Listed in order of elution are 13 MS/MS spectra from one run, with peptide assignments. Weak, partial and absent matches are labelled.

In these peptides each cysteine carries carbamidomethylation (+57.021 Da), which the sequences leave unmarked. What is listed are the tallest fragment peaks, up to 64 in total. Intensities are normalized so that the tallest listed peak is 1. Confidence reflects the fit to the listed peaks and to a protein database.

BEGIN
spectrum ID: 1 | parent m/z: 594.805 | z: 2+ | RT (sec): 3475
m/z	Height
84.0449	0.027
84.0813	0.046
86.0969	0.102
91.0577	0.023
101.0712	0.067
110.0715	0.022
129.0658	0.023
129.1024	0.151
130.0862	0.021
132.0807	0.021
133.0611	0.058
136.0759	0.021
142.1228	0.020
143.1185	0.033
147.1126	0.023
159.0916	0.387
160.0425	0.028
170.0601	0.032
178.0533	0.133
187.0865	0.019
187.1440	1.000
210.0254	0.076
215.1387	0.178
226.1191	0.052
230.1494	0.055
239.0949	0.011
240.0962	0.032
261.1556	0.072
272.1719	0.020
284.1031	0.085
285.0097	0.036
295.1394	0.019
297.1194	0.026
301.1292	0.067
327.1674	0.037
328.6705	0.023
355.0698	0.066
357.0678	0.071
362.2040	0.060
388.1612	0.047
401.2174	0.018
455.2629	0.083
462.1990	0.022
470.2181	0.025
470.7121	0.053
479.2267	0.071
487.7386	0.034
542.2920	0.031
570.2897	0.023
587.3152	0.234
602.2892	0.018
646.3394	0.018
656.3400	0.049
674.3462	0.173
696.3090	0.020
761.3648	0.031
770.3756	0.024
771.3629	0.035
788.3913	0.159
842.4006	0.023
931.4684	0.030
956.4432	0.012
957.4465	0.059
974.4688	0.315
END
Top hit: TIWNSPQTKN
Estimated probability: 99%
Could also be: n/a
Residues the ladder does not order: T1-I2, P6-Q7
Assignments:
* 133.0611 = y1
* 261.1556 = y2
* 362.2040 = y3
* 587.3152 = y5
* 674.3462 = y6
* 788.3913 = y7
* 974.4688 = y8
* 487.7386 = y8++
* 215.1387 = b2
* 401.2174 = b3
* 602.2892 = b5
* 570.2897 = y5-NH3
* 656.3400 = y6-H2O
* 328.6705 = y6-H2O++
* 770.3756 = y7-H2O
* 771.3629 = y7-NH3
* 957.4465 = y8-NH3
* 479.2267 = y8-NH3++
* 187.1440 = a2
* 226.1191 = internal PQ
* 230.1494 = internal TK
* 301.1292 = internal WN
* 327.1674 = internal PQT
* 388.1612 = internal WNS
* 455.2629 = internal PQTK
* 84.0449 = imm(Q-NH3)
* 84.0813 = imm(K-NH3)
* 86.0969 = imm(L/I)
* 101.0712 = imm(Q)
* 159.0916 = imm(W)

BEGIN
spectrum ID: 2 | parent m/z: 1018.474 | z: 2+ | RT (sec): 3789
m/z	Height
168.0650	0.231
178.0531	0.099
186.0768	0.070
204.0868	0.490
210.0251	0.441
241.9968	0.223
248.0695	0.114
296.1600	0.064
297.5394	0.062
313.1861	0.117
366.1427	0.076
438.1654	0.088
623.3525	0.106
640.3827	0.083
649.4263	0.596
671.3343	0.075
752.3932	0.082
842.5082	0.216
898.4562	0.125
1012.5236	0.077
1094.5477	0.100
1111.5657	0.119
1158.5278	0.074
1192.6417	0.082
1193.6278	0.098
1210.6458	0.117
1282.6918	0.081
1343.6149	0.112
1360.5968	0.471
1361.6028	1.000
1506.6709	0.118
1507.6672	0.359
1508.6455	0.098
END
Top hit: QALQKAEEGGVVADNSCSAT picked at isotope +1
Estimated probability: 85%
Could also be: n/a
Residues the ladder does not order: Q1-L3, Q4-A6, A13-S16, C17-T20
Assignments:
* 438.1654 = y4
* 313.1861 = b3
* 640.3827 = b6
* 898.4562 = b8
* 1012.5236 = b10
* 1111.5657 = b11
* 1210.6458 = b12
* 296.1600 = b3-NH3
* 623.3525 = b6-NH3
* 752.3932 = b7-NH3
* 1094.5477 = b11-NH3
* 1192.6417 = b12-H2O
* 1193.6278 = b12-NH3

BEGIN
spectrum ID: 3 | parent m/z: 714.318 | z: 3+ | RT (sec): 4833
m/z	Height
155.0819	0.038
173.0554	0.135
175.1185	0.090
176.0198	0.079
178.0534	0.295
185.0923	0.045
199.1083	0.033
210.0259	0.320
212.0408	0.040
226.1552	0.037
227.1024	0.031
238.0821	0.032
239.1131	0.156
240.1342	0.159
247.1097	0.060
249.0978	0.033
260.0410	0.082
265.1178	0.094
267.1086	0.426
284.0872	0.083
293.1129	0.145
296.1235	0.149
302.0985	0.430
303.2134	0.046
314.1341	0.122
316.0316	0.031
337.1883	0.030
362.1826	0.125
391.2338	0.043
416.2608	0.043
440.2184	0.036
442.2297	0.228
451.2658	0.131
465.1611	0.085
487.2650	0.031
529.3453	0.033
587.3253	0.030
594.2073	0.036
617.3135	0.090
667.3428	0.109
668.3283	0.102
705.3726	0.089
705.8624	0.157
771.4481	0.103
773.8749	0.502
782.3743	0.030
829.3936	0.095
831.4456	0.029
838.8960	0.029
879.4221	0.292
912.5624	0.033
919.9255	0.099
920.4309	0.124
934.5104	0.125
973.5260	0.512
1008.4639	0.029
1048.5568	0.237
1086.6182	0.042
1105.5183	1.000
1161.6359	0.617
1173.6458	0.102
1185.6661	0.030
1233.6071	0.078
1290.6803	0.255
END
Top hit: DGEYEPSEKPEPDTDYIR picked at isotope +1
Estimated probability: 99%
Could also be: n/a
Residues the ladder does not order: D1-G2, P6-E8, T14-D15, Y16-I17
Assignments:
* 175.1185 = y1
* 451.2658 = y3
* 667.3428 = y5
* 782.3743 = y6
* 879.4221 = y7
* 440.2184 = y7++
* 1008.4639 = y8
* 1105.5183 = y9
* 1233.6071 = y10
* 617.3135 = y10++
* 773.8749 = y13++
* 919.9255 = y15++
* 173.0554 = b2
* 302.0985 = b3
* 465.1611 = b4
* 594.2073 = b5
* 829.3936 = y14-H2O++
* 284.0872 = b3-H2O
* 296.1235 = internal EPS-H2O
* 314.1341 = internal EPS
* 442.2297 = internal PSEK
* 668.3283 = internal PSEKPE
* 920.4309 = y15++ isotope

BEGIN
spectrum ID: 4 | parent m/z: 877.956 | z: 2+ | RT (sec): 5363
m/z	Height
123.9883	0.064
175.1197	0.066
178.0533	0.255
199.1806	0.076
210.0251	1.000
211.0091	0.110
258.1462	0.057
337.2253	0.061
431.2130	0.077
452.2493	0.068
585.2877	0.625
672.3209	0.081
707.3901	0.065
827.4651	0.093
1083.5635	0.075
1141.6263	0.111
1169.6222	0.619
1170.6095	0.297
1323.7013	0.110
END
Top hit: LIEEVSRSPASPGPLSD picked at isotope +1
Estimated probability: 90%
Could also be: n/a
Residues the ladder does not order: L1-S6, S8-A10, P12-G13, P14-D17
Assignments:
* 431.2130 = y4
* 585.2877 = y6
* 672.3209 = y7
* 1083.5635 = y11
* 827.4651 = b7
* 1169.6222 = b11
* 1323.7013 = b13
* 199.1806 = a2
* 1141.6263 = a11
* 452.2493 = internal PGPLS

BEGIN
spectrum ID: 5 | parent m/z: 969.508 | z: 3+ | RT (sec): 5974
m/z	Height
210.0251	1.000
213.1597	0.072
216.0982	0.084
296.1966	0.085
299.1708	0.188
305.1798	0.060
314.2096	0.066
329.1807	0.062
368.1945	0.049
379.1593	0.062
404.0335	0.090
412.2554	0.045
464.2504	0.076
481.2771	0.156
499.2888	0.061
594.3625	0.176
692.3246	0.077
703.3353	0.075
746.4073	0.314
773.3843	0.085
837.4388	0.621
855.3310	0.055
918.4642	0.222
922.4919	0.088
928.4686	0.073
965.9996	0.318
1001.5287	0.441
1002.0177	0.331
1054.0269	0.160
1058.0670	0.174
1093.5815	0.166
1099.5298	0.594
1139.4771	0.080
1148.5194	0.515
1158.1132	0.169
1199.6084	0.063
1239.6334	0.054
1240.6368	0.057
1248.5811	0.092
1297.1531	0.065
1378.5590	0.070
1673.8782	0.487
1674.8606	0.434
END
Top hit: VLTNYEAIASGLPGTSSQIEKPKSETGK picked at isotope +1
Estimated probability: 65%
Could also be: VLTN(deam)YEAIASGLPGTSSQIEKPKSETGK, probability 20%
Assignments (best match):
* 305.1798 = y3
* 746.4073 = y7
* 1673.8782 = y16
* 837.4388 = y16++
* 922.4919 = y18++
* 965.9996 = y19++
* 1001.5287 = y20++
* 1058.0670 = y21++
* 1093.5815 = y22++
* 1158.1132 = y23++
* 1239.6334 = y24++
* 213.1597 = b2
* 314.2096 = b3
* 296.1966 = b3-H2O
* 703.3353 = b6-NH3
* 773.3843 = b7-H2O
* 216.0982 = internal ASG
* 329.1807 = internal LTN
* 379.1593 = internal TNY
* 499.2888 = internal QIEK

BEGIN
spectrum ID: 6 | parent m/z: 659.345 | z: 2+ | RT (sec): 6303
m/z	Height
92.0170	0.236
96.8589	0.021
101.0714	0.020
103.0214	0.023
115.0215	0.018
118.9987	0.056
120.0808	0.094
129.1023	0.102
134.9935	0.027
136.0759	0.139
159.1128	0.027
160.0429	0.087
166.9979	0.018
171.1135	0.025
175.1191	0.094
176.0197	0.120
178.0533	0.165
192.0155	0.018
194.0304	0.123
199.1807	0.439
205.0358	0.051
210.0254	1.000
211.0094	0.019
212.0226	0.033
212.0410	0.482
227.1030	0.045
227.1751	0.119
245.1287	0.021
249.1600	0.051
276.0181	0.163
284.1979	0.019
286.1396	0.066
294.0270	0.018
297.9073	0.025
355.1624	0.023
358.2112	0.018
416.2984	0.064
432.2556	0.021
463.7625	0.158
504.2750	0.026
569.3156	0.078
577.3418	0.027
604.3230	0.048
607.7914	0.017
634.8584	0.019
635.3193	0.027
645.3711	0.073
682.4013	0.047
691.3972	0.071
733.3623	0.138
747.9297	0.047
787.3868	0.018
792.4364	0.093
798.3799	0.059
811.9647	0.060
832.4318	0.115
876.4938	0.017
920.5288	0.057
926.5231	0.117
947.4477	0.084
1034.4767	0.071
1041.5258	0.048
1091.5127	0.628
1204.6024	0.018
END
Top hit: LIGSDVEH(ox)YIR
Estimated probability: 70%
Could also be: n/a
Assignments:
* 175.1191 = y1
* 604.3230 = y4
* 733.3623 = y5
* 832.4318 = y6
* 947.4477 = y7
* 1034.4767 = y8
* 1091.5127 = y9
* 1204.6024 = y10
* 227.1751 = b2
* 284.1979 = b3
* 199.1807 = a2
* 136.0759 = imm(Y)

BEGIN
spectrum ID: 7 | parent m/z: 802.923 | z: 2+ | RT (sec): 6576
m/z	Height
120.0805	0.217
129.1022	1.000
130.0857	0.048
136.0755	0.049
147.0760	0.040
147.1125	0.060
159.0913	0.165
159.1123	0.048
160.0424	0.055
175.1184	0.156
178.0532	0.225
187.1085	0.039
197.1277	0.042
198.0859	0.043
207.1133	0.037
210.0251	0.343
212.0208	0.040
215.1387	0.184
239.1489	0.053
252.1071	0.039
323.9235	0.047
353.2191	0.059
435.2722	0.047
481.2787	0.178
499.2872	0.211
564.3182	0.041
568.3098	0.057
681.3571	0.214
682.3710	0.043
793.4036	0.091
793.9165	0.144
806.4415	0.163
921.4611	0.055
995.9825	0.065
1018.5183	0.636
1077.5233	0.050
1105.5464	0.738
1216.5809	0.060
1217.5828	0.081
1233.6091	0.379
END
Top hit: ELKQSPDLEEIFR picked at isotope +1
Estimated probability: 99%
Could also be: n/a
Residues the ladder does not order: E1-L2, L8-E9, I11-F12
Assignments:
* 175.1184 = y1
* 435.2722 = y3
* 564.3182 = y4
* 806.4415 = y6
* 921.4611 = y7
* 1018.5183 = y8
* 1105.5464 = y9
* 1233.6091 = y10
* 681.3571 = y11++
* 499.2872 = b4
* 1216.5809 = y10-NH3
* 353.2191 = b3-H2O
* 481.2787 = b4-H2O
* 568.3098 = b5-H2O
* 215.1387 = a2
* 793.4036 = prec-H2O++
* 793.9165 = prec-NH3++
* 120.0805 = imm(F)
* 1217.5828 = y10-NH3 isotope

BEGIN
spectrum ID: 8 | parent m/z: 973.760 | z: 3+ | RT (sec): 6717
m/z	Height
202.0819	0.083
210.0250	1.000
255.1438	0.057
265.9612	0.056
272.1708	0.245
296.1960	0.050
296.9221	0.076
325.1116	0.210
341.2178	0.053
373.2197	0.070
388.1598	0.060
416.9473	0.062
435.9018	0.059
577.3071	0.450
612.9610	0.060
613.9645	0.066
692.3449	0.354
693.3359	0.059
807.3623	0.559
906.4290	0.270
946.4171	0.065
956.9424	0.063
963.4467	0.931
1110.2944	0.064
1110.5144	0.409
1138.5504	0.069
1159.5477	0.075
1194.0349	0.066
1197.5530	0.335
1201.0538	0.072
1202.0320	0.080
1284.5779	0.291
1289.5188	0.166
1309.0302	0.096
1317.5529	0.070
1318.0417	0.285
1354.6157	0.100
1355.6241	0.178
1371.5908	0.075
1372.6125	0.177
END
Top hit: LGLGGDDDDTKQDDTSSSFGVDDGFTPR picked at isotope +2
Estimated probability: 65%
Could also be: LGLGGDDDDTKQ(deam)DDTSSSFGVDDGFTPR picked at isotope +1, probability 25%
Assignments (best match):
* 272.1708 = y2
* 373.2197 = y3
* 577.3071 = y5
* 692.3449 = y6
* 807.3623 = y7
* 906.4290 = y8
* 963.4467 = y9
* 1110.5144 = y10
* 1197.5530 = y11
* 1284.5779 = y12
* 1371.5908 = y13
* 1317.5529 = y25++
* 341.2178 = b4
* 255.1438 = y2-NH3
* 946.4171 = y9-NH3
* 1309.0302 = y25-NH3++

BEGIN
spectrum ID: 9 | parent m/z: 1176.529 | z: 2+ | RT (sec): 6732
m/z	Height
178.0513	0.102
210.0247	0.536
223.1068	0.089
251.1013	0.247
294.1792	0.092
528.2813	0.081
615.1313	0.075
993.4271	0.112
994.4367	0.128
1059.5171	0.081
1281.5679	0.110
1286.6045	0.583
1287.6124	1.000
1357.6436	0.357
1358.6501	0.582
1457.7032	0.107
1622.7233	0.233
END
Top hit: SYIDEDGN(deam)VAPMTDDKASFFK picked at isotope +1
Estimated probability: 60%
Could also be: SYIDEDGNVAPMTDDKASFFK picked at isotope +2, probability 30%
Assignments (best match):
* 294.1792 = y2
* 528.2813 = y4
* 1286.6045 = y11
* 1357.6436 = y12
* 994.4367 = y18++
* 251.1013 = b2
* 223.1068 = a2
* 1287.6124 = y11 isotope
* 1358.6501 = y12 isotope

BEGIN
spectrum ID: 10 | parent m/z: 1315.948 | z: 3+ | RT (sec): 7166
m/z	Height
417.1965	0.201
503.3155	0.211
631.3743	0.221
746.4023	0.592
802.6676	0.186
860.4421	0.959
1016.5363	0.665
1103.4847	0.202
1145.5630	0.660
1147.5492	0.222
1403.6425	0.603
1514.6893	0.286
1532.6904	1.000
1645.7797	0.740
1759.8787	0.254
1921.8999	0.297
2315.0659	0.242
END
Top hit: LTSDLGASSSGGANNGKNGYGDYLIEEEEGVNDQSVVAK picked at isotope +1
Estimated probability: 45%
Could also be: LTSDLGASSSGGANNGKN(deam)GYGDYLIEEEEGVNDQSVVAK, probability 20%; LTSDLGASSSGGANN(deam)GKNGYGDYLIEEEEGVNDQSVVAK, probability 20%
Assignments (best match):
* 503.3155 = y5
* 631.3743 = y6
* 746.4023 = y7
* 860.4421 = y8
* 1016.5363 = y10
* 1145.5630 = y11
* 1403.6425 = y13
* 1532.6904 = y14
* 1645.7797 = y15
* 1921.8999 = y17
* 417.1965 = b4
* 1514.6893 = y14-H2O

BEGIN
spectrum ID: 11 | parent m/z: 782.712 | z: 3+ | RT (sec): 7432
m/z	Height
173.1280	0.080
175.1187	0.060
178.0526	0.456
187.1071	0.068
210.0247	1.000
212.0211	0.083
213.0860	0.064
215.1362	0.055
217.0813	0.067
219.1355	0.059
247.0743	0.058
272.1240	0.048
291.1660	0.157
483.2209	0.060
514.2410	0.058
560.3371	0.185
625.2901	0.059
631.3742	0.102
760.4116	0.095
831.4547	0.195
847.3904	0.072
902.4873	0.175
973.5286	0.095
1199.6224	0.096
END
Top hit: SIDGGAAAGFPDSPEAAAEAGLVSGK picked at isotope +1
Estimated probability: 90%
Could also be: n/a
Residues the ladder does not order: S1-F10, P11-S13, P14-E15, G21-V23, S24-K26
Assignments:
* 291.1660 = y3
* 560.3371 = y6
* 631.3742 = y7
* 760.4116 = y8
* 831.4547 = y9
* 902.4873 = y10
* 973.5286 = y11
* 1199.6224 = y13
* 847.3904 = b10
* 187.1071 = y2-NH3
* 483.2209 = b6-H2O
* 625.2901 = b8-H2O
* 173.1280 = a2
* 213.0860 = internal PD
* 272.1240 = internal EAA

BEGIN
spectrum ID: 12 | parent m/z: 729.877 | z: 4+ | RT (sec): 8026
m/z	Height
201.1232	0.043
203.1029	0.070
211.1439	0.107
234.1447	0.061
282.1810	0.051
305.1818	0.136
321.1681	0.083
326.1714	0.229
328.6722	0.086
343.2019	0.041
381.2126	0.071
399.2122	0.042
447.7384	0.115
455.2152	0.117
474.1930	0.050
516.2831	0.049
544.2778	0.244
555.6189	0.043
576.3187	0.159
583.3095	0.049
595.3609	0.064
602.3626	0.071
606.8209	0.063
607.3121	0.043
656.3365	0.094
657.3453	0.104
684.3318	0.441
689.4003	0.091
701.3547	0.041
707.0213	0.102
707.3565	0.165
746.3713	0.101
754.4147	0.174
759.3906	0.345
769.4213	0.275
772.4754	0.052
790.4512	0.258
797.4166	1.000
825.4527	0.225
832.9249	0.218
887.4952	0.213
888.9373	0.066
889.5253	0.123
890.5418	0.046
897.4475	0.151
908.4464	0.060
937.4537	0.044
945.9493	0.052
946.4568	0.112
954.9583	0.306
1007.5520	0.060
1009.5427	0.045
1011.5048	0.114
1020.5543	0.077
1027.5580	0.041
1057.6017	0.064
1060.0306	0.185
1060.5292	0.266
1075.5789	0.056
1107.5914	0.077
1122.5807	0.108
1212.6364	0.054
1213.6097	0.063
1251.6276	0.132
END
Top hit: SDDRPIIPLDEFGFTHSGRLELDASK picked at isotope +1
Estimated probability: 90%
Could also be: n/a
Residues the ladder does not order: S1-R4, P5-I6, G13-F14, S17-D23, S25-K26
Assignments:
* 234.1447 = y2
* 305.1818 = y3
* 1075.5789 = y10
* 1212.6364 = y11
* 606.8209 = y11++
* 657.3453 = y12++
* 759.3906 = y14++
* 832.9249 = y15++
* 555.6189 = y15+++
* 897.4475 = y16++
* 954.9583 = y17++
* 1011.5048 = y18++
* 1060.0306 = y19++
* 707.0213 = y19+++
* 474.1930 = b4
* 684.3318 = b6
* 797.4166 = b7
* 399.2122 = b7++
* 447.7384 = b8++
* 1007.5520 = b9
* 1122.5807 = b10
* 1251.6276 = b11
* 888.9373 = y16-NH3++
* 945.9493 = y17-H2O++
* 656.3365 = a6
* 769.4213 = a7
* 211.1439 = internal PI
* 326.1714 = internal PLD
* 455.2152 = internal PLDE
* 707.3565 = y19+++ isotope
* 946.4568 = y17-H2O++ isotope
* 1060.5292 = y19++ isotope

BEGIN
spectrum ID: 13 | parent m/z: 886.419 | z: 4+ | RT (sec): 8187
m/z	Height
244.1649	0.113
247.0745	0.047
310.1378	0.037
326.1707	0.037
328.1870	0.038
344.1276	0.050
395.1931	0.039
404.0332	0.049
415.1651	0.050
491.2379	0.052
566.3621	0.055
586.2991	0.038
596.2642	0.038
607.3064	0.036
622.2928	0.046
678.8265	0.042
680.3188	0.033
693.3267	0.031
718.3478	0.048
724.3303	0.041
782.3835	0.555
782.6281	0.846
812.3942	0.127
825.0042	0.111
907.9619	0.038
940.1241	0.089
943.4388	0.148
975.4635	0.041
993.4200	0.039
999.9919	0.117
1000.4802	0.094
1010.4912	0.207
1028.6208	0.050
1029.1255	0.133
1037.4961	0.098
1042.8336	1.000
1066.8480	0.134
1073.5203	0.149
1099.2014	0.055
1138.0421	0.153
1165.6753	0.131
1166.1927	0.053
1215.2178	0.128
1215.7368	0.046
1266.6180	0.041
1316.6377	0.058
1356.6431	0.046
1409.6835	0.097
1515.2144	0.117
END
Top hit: DMPAPPDGQTQKEFIDSYFREIYPETFYR picked at isotope +2
Estimated probability: 90%
Could also be: n/a
Residues the ladder does not order: D1-M2, P6-Q9, T10-K12, D16-I22, P24-E25, T26-R29
Assignments:
* 586.2991 = y4
* 812.3942 = y6
* 975.4635 = y7
* 943.4388 = y14++
* 999.9919 = y15++
* 1073.5203 = y16++
* 1138.0421 = y17++
* 1316.6377 = y20++
* 1515.2144 = y24++
* 1010.4912 = y24+++
* 1042.8336 = y25+++
* 247.0745 = b2
* 344.1276 = b3
* 415.1651 = b4
* 678.8265 = y10-NH3++
* 310.1378 = internal PPD
* 596.2642 = internal PPDGQT

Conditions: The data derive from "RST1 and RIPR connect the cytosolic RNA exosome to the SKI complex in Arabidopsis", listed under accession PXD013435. Biological source: Arabidopsis thaliana. Co-immunoprecipitation proteomics in Arabidopsis flower buds to identify partners of the cytosolic RNA exosome. GFP-tagged RST1, RIPR, RRP41, RRP45B/CER7 and RRP45A were used as baits, compared with control IPs (wild type or free GFP with anti-GFP antibodies, and anti-HA IPs). Experimental condition: strain: Col-0; material: flower buds. Enzymatic digestion was performed using trypsin. Mass spectrometer used: Q Exactive.